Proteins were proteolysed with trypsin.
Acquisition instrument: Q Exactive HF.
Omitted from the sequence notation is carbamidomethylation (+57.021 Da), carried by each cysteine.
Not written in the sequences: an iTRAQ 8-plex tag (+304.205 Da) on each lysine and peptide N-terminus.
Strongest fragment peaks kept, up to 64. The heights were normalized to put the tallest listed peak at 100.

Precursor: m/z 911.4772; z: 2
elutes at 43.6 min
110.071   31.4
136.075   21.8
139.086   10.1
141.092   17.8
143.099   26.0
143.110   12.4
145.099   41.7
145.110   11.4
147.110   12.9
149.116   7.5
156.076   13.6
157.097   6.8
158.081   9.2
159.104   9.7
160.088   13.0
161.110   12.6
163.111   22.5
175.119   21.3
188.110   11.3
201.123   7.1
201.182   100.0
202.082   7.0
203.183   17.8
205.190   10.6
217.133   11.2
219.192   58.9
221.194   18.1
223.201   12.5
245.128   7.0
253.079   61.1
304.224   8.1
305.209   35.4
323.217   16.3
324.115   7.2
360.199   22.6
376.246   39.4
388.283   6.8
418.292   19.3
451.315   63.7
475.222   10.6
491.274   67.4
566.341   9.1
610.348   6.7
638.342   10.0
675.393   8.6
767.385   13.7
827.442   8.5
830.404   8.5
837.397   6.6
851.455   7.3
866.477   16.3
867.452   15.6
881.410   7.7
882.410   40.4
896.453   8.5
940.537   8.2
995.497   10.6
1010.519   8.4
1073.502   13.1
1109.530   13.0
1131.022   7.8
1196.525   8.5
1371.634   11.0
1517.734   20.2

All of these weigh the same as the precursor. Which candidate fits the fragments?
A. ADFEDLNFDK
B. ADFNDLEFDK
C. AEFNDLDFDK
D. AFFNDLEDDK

Selected: A, ADFEDLNFDK. The b and y ion matches total 12 for A, 7 for B, 5 for C and 4 for D.

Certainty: high, 99%
Annotation: y1 +K = 451.315, y2 +D = 566.341, y4 +NF = 827.442, y5 +L = 940.537, b1 +A = 376.246, b2 +D = 491.274, b3 +F = 638.342, b4 +E = 767.385, b5 +D = 882.410, b6 +L = 995.497, b7 +N = 1109.530, b9 +FD = 1371.634, a3 = 610.348, intact tag = 305.209